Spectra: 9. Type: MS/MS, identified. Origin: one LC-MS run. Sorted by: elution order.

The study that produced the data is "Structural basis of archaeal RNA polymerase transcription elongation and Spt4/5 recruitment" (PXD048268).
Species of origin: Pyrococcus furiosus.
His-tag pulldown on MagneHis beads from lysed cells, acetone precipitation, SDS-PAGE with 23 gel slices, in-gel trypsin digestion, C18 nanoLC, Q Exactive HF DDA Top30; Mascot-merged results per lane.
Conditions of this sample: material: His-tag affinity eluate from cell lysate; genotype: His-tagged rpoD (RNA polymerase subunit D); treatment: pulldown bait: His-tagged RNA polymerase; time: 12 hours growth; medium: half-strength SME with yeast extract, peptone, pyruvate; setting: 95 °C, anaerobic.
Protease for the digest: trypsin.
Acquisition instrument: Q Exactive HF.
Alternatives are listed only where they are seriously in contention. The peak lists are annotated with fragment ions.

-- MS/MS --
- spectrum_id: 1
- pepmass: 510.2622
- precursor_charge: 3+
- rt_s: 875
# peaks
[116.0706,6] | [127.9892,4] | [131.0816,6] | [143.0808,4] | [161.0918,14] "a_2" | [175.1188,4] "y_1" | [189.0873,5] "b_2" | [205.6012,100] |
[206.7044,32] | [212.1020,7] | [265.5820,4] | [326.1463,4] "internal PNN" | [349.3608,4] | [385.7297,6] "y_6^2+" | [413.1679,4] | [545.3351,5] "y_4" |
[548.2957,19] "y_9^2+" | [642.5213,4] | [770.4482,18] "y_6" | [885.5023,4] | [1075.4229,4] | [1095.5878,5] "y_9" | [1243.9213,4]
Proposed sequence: TSSASPNNPQELKR
Estimated confidence: 90%

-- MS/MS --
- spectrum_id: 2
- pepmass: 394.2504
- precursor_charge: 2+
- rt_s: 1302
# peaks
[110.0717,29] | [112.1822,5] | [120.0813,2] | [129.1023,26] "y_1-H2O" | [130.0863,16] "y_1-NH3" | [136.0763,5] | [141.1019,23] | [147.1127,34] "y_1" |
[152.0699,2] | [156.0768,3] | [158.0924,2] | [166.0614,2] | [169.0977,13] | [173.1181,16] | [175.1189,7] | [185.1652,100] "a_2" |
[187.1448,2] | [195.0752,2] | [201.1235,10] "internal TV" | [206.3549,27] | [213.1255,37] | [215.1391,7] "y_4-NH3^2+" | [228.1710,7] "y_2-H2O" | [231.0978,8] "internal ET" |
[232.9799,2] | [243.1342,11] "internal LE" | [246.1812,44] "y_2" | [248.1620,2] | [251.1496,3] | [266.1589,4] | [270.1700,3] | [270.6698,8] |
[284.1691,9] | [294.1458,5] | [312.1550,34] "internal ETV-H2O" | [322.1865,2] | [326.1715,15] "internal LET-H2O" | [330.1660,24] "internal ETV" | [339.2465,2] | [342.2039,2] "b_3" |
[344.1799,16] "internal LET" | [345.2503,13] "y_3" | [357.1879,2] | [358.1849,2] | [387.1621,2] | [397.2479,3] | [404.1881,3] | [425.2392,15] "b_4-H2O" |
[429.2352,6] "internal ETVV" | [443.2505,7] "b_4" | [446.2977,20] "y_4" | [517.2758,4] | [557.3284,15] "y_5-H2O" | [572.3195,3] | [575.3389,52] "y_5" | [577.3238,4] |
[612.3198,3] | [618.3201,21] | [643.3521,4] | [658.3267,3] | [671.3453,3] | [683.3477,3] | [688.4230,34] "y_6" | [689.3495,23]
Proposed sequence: VLETVVK
Estimated confidence: 99%

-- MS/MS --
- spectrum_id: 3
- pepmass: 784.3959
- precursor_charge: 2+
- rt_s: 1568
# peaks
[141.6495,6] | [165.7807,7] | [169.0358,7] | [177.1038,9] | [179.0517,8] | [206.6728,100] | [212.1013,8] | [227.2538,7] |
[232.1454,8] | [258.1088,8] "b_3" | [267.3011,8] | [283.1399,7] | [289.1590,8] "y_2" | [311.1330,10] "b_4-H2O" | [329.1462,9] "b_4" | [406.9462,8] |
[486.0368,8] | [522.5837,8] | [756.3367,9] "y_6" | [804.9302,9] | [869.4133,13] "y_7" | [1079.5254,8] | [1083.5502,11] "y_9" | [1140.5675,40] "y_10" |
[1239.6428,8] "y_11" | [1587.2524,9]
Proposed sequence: EAGAVGTLLNHSENR
Estimated confidence: 99%

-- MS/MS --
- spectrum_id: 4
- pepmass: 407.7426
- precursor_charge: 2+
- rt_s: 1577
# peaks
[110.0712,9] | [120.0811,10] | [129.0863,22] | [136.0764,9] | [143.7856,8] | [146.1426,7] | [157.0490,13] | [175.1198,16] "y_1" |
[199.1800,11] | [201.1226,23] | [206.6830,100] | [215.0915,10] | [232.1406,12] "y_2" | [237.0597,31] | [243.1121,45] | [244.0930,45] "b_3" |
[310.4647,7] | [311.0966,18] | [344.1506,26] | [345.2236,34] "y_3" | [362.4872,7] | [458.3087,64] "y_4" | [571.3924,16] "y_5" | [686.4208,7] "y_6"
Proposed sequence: AGDILIGR
Estimated confidence: 99%

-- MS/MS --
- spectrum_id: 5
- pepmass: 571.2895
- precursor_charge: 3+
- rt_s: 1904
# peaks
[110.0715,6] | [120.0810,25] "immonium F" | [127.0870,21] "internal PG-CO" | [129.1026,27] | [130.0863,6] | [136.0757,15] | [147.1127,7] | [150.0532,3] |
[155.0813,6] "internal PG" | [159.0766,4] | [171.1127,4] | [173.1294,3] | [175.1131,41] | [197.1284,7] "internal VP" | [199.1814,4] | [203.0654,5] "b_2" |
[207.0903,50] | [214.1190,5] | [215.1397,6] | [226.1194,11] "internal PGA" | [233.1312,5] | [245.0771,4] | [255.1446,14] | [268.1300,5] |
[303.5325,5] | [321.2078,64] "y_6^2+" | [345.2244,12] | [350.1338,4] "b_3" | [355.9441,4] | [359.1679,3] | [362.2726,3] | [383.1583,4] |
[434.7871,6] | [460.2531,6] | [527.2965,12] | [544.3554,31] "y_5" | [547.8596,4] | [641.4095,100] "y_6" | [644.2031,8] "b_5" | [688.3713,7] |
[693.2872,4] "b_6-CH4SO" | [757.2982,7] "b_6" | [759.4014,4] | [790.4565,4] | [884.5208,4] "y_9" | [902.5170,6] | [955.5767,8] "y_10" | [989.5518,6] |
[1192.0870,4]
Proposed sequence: SDFM[Oxidation]M[Oxidation]IAGSVPGAIKR
Estimated confidence: 90%

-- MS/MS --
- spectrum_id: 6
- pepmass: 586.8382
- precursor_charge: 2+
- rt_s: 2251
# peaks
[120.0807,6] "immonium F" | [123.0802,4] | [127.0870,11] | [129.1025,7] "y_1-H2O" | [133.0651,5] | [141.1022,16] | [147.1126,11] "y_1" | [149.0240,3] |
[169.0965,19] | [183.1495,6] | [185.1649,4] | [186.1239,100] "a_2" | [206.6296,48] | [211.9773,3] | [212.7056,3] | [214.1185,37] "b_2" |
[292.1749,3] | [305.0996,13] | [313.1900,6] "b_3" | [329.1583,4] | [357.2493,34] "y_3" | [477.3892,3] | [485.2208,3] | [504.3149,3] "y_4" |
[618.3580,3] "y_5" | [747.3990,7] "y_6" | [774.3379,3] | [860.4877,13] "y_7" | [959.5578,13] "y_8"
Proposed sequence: NVVIENFPIK
Estimated confidence: 99%

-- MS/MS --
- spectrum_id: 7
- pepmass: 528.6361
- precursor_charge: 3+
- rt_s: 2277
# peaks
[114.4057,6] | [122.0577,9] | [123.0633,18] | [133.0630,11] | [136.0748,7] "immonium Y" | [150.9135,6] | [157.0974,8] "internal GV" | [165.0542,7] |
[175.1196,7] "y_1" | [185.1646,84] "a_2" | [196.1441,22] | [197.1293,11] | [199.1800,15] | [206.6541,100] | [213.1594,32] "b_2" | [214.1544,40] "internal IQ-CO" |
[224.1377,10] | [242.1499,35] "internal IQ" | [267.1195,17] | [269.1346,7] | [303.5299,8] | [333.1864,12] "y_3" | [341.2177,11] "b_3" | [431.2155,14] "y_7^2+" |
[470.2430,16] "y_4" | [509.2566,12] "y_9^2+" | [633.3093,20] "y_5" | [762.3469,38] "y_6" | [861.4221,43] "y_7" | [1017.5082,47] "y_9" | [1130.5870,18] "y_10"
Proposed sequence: VIQIIGVVEYHGTR
Estimated confidence: 99%

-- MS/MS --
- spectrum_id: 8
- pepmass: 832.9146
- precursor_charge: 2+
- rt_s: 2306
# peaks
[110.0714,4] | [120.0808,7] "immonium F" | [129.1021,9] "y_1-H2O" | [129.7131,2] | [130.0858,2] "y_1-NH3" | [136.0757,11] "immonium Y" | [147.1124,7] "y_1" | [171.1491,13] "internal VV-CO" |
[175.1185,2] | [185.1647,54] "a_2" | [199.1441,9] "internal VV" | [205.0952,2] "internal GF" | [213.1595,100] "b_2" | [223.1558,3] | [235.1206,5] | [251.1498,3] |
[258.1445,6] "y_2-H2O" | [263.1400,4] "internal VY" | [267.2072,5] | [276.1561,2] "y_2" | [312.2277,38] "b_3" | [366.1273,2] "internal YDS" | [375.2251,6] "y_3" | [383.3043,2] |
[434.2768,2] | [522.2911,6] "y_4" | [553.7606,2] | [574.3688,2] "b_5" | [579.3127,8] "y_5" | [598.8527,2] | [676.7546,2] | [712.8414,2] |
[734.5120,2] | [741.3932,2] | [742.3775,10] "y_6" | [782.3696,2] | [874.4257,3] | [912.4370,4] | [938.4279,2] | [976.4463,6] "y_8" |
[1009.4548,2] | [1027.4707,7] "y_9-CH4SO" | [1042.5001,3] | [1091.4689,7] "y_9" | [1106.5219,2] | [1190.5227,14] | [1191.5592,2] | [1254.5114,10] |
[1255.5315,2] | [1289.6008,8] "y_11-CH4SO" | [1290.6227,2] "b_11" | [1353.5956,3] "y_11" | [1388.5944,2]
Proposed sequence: VLVVYDSM[Oxidation]YGFVEK
Estimated confidence: 98%

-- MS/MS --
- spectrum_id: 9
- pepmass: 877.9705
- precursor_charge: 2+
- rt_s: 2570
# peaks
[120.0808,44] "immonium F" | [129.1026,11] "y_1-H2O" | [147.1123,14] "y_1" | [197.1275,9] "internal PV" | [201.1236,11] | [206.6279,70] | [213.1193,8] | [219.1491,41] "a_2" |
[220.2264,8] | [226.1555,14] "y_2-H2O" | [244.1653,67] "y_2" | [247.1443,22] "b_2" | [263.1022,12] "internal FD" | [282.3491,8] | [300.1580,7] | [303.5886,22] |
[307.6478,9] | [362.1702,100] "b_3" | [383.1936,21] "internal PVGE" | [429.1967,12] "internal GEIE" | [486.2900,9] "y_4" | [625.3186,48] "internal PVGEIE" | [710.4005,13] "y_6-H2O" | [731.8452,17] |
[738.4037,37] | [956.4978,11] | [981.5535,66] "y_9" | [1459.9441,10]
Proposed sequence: VFDLNGQPVGEIELPK
Estimated confidence: 90%